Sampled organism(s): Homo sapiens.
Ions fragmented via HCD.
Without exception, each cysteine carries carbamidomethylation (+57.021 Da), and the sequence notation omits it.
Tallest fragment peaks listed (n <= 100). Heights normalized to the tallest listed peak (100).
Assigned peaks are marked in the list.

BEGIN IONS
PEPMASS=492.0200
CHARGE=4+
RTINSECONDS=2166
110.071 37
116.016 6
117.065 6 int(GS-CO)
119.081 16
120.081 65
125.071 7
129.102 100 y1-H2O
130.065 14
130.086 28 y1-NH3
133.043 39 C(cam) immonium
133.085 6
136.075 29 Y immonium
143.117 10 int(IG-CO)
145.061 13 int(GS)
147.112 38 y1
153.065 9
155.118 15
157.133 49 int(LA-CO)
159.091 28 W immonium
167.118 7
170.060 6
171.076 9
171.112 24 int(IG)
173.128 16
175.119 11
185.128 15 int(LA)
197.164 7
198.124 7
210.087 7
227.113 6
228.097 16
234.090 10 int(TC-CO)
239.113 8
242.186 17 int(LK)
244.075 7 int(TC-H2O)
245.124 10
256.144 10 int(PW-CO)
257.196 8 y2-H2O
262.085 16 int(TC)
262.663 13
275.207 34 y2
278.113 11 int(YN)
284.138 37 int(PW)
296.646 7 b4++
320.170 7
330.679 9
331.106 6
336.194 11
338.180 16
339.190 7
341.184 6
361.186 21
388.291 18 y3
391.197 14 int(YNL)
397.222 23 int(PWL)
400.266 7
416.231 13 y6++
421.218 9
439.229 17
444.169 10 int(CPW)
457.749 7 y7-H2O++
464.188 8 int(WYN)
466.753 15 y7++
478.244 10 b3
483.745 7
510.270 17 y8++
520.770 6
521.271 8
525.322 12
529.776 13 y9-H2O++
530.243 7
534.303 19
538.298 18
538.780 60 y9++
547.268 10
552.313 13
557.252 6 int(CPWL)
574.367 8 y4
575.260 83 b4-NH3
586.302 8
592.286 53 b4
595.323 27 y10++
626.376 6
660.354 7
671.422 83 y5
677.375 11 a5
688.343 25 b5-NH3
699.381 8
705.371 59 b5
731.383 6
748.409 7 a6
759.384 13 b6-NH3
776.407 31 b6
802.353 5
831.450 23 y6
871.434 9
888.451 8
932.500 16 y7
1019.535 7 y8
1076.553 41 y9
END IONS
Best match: KWYNLAIGSTCPWLKK
Match probability: 90%
PTMs: only the fixed ones; Molecular formula: C93H141N23O22S; Calculated monoisotopic mass: 1964.0342 Da; Precursor mass error: +8.5 ppm; Explained intensity: 68%; Bond coverage: 13 of 15; Protein match: Protein AMBP (AMBP, P02760); Position in protein: 43-58; Organism: Homo sapiens; Precursor neutral mass: 1964.051 Da; Residues the ladder does not order: K1-Y3